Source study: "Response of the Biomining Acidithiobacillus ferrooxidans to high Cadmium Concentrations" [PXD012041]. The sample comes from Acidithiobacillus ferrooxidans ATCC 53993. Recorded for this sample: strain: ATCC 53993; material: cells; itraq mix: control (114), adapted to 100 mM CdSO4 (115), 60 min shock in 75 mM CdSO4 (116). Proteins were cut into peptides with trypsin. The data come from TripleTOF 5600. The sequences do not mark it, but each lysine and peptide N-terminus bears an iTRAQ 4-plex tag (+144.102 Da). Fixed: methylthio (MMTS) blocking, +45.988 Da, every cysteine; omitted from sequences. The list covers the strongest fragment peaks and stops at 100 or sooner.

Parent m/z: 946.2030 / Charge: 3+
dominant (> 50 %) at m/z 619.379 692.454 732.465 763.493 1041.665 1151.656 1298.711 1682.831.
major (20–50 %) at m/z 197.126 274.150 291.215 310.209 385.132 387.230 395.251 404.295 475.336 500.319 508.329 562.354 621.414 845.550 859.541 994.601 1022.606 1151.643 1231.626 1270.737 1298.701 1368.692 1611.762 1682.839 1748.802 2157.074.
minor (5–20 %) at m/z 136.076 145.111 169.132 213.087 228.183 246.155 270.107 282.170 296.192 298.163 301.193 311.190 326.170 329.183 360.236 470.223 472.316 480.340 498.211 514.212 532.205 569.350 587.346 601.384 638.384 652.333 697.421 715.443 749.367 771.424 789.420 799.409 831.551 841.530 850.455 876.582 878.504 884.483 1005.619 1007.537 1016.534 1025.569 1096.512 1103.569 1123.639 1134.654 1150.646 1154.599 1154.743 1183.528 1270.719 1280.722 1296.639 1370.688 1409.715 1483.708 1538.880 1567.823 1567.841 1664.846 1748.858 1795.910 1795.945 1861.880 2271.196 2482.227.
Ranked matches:
* ELLSKYEFPGDDIPVIIGSALK, 99%
Modified residues: only the fixed ones
Molecular formula: C124[13C]9H214N27[15N]3O37
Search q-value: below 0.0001
Organism: Acidithiobacillus ferrooxidans
Observed mass: 2835.587 Da
Ion assignments: 291.215 y1; 404.295 y2; 475.336 y3; 562.354 y4; 619.379 y5; 732.465 y6; 845.550 y7; 1041.665 y9; 1154.743 y10; 1538.880 y14; 274.150 b1; 387.230 b2; 500.319 b3; 587.346 b4; 859.541 b5; 1022.606 b6; 1151.656 b7; 1298.711 b8; 1567.823 b11; 1682.839 b12; 1795.945 b13; 601.384 y5-H2O; 301.193 y5-H2O 2+; 715.443 y6-NH3; 569.350 b4-H2O; 841.530 b5-H2O; 1280.722 b8-H2O; 1664.846 b12-H2O; 246.155 a1; 472.316 a3; 831.551 a5; 1270.719 a8; 169.132 PV-CO internal; 197.126 PV internal; 270.107 PGD internal; 310.209 IPV internal; 326.170 DIP internal; 360.236 SK internal; 385.132 PGDD internal; 652.333 SKYE internal; 136.076 imm. Y